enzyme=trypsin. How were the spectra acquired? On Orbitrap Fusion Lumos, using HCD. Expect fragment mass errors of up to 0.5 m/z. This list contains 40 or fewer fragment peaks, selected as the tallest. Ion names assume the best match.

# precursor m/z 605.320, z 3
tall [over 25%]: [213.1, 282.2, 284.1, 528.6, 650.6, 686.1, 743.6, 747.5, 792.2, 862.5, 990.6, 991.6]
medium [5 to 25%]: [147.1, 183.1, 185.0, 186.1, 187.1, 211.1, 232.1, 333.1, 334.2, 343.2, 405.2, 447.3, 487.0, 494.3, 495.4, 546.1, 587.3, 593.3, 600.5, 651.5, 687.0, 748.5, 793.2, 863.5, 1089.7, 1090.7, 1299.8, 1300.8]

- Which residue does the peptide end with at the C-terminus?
  Lysine (K).

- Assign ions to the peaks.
  y1 = 147.1; b3 = 232.1; y3 = 343.2; y8-H2O 2+ = 487.0; y14 3+ = 528.6; y5 = 600.5; y11 2+ = 650.6; y12 2+ = 686.1; y13 2+ = 743.6; y6 = 747.5; y6 iso1 = 748.5; y14 2+ = 792.2; y7 = 862.5; y7 iso1 = 863.5; y8 = 990.6; y8 iso1 = 991.6; y9 = 1089.7; y9 iso1 = 1090.7; y11 = 1299.8; y11 iso1 = 1300.8

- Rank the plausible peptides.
  SGSPDAPLVQDFTRPVK
Reliability: firm, 99%

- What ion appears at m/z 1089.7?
  For m/z 1089.7, the assignment is y9: the last 9 residues (VQDFTRPVK), charge 1+.

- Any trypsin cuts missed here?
  Zero.